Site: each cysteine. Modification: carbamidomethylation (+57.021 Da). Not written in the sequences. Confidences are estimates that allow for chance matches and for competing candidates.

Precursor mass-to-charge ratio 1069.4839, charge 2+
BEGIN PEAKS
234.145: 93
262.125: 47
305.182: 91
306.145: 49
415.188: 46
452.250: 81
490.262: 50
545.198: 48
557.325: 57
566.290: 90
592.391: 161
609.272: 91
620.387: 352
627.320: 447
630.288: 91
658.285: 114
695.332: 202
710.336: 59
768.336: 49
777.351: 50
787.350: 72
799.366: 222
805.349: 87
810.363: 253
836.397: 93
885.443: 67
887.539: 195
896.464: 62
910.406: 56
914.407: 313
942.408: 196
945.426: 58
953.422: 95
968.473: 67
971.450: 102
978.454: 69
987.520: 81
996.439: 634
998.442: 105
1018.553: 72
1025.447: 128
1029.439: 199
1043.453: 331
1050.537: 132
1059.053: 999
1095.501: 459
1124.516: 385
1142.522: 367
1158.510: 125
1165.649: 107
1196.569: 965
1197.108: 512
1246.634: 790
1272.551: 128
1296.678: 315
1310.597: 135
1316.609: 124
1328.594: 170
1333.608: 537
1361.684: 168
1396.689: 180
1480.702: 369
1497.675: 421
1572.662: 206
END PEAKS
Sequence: VDAEGWFHTVWDENFASK (99%)
PTMs: none
Calculated monoisotopic mass: 2136.9541 Da
Precursor mass error: -0.4 ppm
Intensity explained: 51%
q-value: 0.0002
Residues the ladder does not order: V1-E4, G5-W6, S17-K18
Peak annotations:
y2 234.145
y3 305.182
y4 452.250
y5 566.290
y6 695.332
y7 810.363
y8 996.439
y9 1095.501
y10 1196.569
y11 1333.608
y12 1480.702
b4 415.188
b6 658.285
b7 805.349
b8 942.408
b9 1043.453
b10 1142.522
b11 1328.594
b13 1572.662
y11-NH3 1316.609
y16-H2O++ 953.422
b7-H2O 787.350
b9-H2O 1025.447
b10-H2O 1124.516
b11-H2O 1310.597
a6 630.288
a7 777.351
a8 914.407
FAS internal 306.145
WDEN internal 545.198

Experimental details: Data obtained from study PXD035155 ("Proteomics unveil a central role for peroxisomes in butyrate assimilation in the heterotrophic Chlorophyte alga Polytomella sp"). The sample is from Polytomella sp. SAG 198.80. Sample conditions: strain: SAG 198.80; material: cells; medium: HBP medium with butyrate (1 gC/L); time: exponential growth phase. The sample was digested using trypsin. Instrument = Q Exactive HF.